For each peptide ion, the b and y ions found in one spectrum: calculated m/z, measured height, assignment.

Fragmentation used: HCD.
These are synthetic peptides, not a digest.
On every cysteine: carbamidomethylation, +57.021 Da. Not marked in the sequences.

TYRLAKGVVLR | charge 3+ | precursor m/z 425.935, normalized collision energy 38
1. 175.119=60 = y1
2. 194.139=1 = y3++
3. 211.113=3 = b3++
4. 243.674=1 = y4++
5. 265.118=7 = b2
6. 272.184=3 = y5++
7. 288.203=26 = y2
8. 336.232=1 = y6++
9. 367.221=1 = b6++
10. 371.750=1 = y7++
11. 387.271=66 = y3
12. 395.732=10 = b7++
13. 421.219=49 = b3
14. 428.292=1 = y8++
15. 445.266=1 = b8++
16. 486.340=21 = y4
17. 534.303=18 = b4
18. 543.361=100 = y5
19. 587.875=17 = y10++
20. 605.341=19 = b5
21. 671.456=11 = y6
22. 733.436=10 = b6
23. 742.493=4 = y7
24. 790.457=5 = b7
25. 855.577=3 = y8
26. 889.525=1 = b8

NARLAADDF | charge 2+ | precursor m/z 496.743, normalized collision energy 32
1. 166.086=74 = y1
2. 186.087=3 = b2
3. 263.658=2 = b5++
4. 281.113=28 = y2
5. 299.177=1 = b6++
6. 342.188=11 = b3
7. 356.690=2 = b7++
8. 396.140=1 = y3
9. 414.204=1 = b8++
10. 455.272=7 = b4
11. 467.177=1 = y4
12. 526.310=30 = b5
13. 597.347=26 = b6
14. 712.374=58 = b7
15. 807.400=6 = y7
16. 827.401=100 = b8
17. 878.437=3 = y8

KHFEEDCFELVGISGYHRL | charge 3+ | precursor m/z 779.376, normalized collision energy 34
1. 132.102=5 = y1
2. 213.135=1 = y3++
3. 266.161=8 = b2
4. 288.203=8 = y2
5. 294.666=2 = y4++
6. 323.177=4 = y5++
7. 366.693=14 = y6++
8. 393.674=3 = b6++
9. 413.230=5 = b3
10. 423.235=2 = y7++
11. 425.262=11 = y3
12. 451.746=6 = y8++
13. 473.690=11 = b7++
14. 501.280=3 = y9++
15. 542.272=6 = b4
16. 547.224=12 = b8++
17. 588.325=7 = y4
18. 611.745=40 = b9++
19. 645.347=28 = y5
20. 668.287=12 = b10++
21. 671.315=8 = b5
22. 732.379=73 = y6
23. 746.332=2 = b12++
24. 786.342=9 = b6
25. 845.463=18 = y7
26. 902.484=100 = y8
27. 946.372=13 = b7
28. 1001.553=31 = y9
29. 1093.441=8 = b8
30. 1114.637=9 = y10
31. 1222.483=21 = b9
32. 1243.679=3 = y11
33. 1335.567=7 = b10

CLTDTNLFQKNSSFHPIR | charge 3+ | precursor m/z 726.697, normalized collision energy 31
1. 175.119=42 = y1
2. 274.122=33 = b2
3. 375.170=15 = b3
4. 385.256=41 = y3
5. 522.315=17 = y4
6. 669.383=11 = y5
7. 680.860=20 = y11++
8. 737.402=5 = y12++
9. 756.415=7 = y6
10. 794.423=12 = y13++
11. 843.447=15 = y7
12. 844.947=20 = y14++
13. 902.460=19 = y15++
14. 952.984=100 = y16++
15. 957.490=28 = y8
16. 1009.526=15 = y17++
17. 1085.585=22 = y9
18. 1213.644=16 = y10
19. 1360.712=6 = y11
20. 1473.796=4 = y12

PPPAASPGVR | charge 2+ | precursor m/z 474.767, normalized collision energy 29
1. 175.119=3 = y1
2. 195.113=7 = b2
3. 363.203=1 = b4
4. 377.714=32 = y8++
5. 426.240=100 = y9++
6. 428.262=3 = y4
7. 515.294=3 = y5
8. 586.331=8 = y6
9. 657.368=8 = y7
10. 754.421=48 = y8
11. 774.414=1 = b9
12. 851.473=9 = y9

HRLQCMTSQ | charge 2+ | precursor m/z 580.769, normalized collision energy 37
1. 147.076=92 = y1
2. 234.108=46 = y2
3. 294.167=41 = b2
4. 348.174=100 = b5++
5. 535.310=31 = b4
6. 695.341=26 = b5
7. 826.381=19 = b6
8. 1023.471=27 = y8

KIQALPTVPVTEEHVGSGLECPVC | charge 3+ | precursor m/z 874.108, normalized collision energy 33
1. 179.048=100 = y1
2. 242.186=3 = b2
3. 278.117=11 = y2
4. 370.245=5 = b3
5. 375.170=40 = y3
6. 426.271=3 = b8++
7. 441.282=7 = b4
8. 535.200=12 = y4
9. 554.366=41 = b5
10. 752.466=8 = b7
11. 772.428=5 = b14++
12. 821.962=5 = b15++
13. 851.535=22 = b8
14. 922.499=4 = b18++
15. 979.041=3 = b19++
16. 1043.563=8 = b20++
17. 1123.578=7 = b21++
18. 1406.789=3 = b13

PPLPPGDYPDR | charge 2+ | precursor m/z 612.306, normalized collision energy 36
1. 175.119=36 = y1
2. 195.113=22 = b2
3. 308.197=24 = b3
4. 387.199=8 = y3
5. 405.250=11 = b4
6. 410.185=38 = y7++
7. 458.712=100 = y8++
8. 550.262=64 = y4
9. 665.289=4 = y5
10. 674.351=10 = b7
11. 722.310=12 = y6
12. 819.363=55 = y7
13. 837.414=1 = b8
14. 916.416=84 = y8
15. 1029.500=14 = y9
16. 1049.494=3 = b10
17. 1126.553=20 = y10

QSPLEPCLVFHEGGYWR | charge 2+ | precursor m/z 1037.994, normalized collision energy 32
1. 175.119=5 = y1
2. 216.098=4 = b2
3. 361.198=4 = y2
4. 555.277=7 = b5
5. 581.283=5 = y4
6. 638.305=17 = y5
7. 712.332=4 = y11++
8. 760.859=54 = y12++
9. 767.347=9 = y6
10. 825.380=6 = y13++
11. 904.406=21 = y7
12. 930.448=26 = y15++
13. 1051.474=31 = y8
14. 1150.543=20 = y9
15. 1263.627=8 = y10
16. 1423.658=7 = y11
17. 1520.710=100 = y12
18. 1649.753=9 = y13
19. 1762.837=3 = y14
20. 1859.890=4 = y15

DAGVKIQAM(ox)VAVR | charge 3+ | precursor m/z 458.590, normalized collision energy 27
1. 175.119=11 = y1
2. 187.071=36 = b2
3. 244.093=13 = b3
4. 274.187=7 = y2
5. 296.168=3 = y5++
6. 331.686=5 = y6++
7. 343.161=5 = b4
8. 345.224=24 = y3
9. 356.703=1 = b7++
10. 392.222=4 = b8++
11. 444.293=37 = y4
12. 452.258=1 = y8++
13. 516.305=44 = y9++
14. 565.839=12 = y10++
15. 584.340=4 = b6
16. 591.328=15 = y5
17. 594.350=100 = y11++
18. 629.869=5 = y12++
19. 662.365=17 = y6
20. 712.399=4 = b7
21. 783.436=11 = b8
22. 790.424=25 = y7
23. 903.508=20 = y8
24. 930.471=1 = b9
25. 1031.603=1 = y9

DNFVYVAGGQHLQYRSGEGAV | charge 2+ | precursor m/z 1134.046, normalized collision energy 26
1. 230.077=32 = b2
2. 377.146=100 = b3
3. 476.214=78 = b4
4. 639.277=73 = b5
5. 675.342=33 = y7
6. 738.346=29 = b6
7. 765.376=42 = y15++
8. 838.405=50 = y8
9. 896.442=77 = y17++
10. 918.445=24 = b16++
11. 966.464=39 = y9
12. 1011.477=50 = b18++
13. 1039.988=24 = b19++
14. 1075.506=63 = b20++
15. 1076.532=46 = y20++
16. 1079.548=32 = y10
17. 1216.607=36 = y11
18. 1458.708=48 = y14